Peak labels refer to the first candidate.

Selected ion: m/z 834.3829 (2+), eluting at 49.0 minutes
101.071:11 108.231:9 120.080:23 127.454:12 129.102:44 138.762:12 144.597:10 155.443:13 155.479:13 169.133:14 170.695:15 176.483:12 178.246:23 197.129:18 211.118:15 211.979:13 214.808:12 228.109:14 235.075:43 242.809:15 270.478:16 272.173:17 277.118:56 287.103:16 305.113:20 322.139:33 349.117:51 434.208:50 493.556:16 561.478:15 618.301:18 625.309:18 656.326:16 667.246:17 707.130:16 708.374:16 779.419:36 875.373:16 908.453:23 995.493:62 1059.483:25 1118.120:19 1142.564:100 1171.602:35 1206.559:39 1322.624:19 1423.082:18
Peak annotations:
| m/z | ion |
|---|---|
| 625.309 | y5+ |
| 1059.483 | y9+ |
| 1206.559 | y10+ |
| 235.075 | b2+ |
| 349.117 | b4+ |
| 779.419 | y7-CH4SO+ |
| 995.493 | y9-CH4SO+ |
| 1142.564 | y10-CH4SO+ |
| 120.080 | imm(F) |
Assignment: M[Oxidation]SGGIFSEAFFGVM[Oxidation]R (90%)
Chemical formula: C74H110N18O22S2
Theoretical neutral mass: 1666.7484 Da
Bond coverage: 5 of 14
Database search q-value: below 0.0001
Precursor neutral mass: 1666.751 Da

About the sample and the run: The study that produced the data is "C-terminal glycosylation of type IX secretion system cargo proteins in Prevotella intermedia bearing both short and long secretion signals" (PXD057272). Sampled organism(s): Prevotella intermedia ATCC 25611 = DSM 20706. Experimental condition: strain: ATCC 25611; medium: brain-heart infusion and tryptic soy broth with hemin, vitamin K and cysteine; time: 24 h growth. The proteins had been digested by trypsin. Instrument: Orbitrap Fusion Lumos.